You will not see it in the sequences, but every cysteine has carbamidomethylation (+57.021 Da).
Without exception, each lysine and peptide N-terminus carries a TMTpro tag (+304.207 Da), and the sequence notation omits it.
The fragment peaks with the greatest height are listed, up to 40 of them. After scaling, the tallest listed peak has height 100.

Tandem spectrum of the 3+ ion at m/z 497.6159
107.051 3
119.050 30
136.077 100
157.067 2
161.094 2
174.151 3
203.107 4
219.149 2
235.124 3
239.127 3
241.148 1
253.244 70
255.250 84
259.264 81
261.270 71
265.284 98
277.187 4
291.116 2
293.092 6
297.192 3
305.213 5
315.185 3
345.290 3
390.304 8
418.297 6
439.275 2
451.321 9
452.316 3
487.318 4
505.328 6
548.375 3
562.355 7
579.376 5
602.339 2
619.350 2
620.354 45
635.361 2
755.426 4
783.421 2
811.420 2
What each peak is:
451.321,y1
579.376,y2
418.297,b1
505.328,b2
620.354,b3
783.421,b4
562.355,y2-NH3
487.318,b2-H2O
602.339,b3-H2O
390.304,a1
755.426,a4
136.077,imm. Y
305.213,whole tag
Peptide call: LSDYEQK
How sure: firm, 99%
PTMs: only the fixed ones
Monoisotopic mass: 1489.8274 Da
Precursor error: -1.0 ppm
Explained intensity: 29%
Cleavages seen: 6 of 6
Order not shown by the fragments: none

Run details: The analysed material came from Cricetulus griseus. Recorded for this sample: run type: fraction series; strain: CHO-K1 GS; material: cells; extract: tryptic peptides, high pH reversed-phase fraction; fraction: fraction 2. The sample was digested using trypsin. Instrument used: timsTOF Pro.